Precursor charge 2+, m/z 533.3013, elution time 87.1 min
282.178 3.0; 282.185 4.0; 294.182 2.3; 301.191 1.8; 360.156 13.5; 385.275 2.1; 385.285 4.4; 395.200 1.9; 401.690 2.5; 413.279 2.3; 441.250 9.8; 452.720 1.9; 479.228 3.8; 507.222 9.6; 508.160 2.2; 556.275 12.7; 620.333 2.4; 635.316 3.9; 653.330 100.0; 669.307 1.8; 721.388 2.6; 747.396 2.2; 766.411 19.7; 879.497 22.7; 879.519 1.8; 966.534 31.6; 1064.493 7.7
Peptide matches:
1. VSIIPDFFK, probability 99%
Molecular formula: C53H80N10O13 | Calculated mass: 1064.5906 Da | Precursor mass error: -2.4 ppm | Intensity explained: 84% | Backbone bonds with an ion: 7 of 8 | Observed mass: 1064.588 Da | Order not fixed by the main ion series: F8-K9
What each peak is: 294.182 [y2], 441.250 [y3], 556.275 [y4], 653.330 [y5], 766.411 [y6], 879.497 [y7], 966.534 [y8], 413.279 [b4], 635.316 [y5-H2O], 282.178 [b3-H2O], 360.156 [PDF internal], 507.222 [PDFF internal]

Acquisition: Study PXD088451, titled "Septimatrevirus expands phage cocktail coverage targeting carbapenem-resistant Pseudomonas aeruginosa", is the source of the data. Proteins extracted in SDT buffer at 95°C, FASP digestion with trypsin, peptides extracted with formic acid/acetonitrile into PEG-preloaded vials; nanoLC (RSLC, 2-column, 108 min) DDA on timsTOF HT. Digest: trypsin. Instrument for these spectra: timsTOF HT.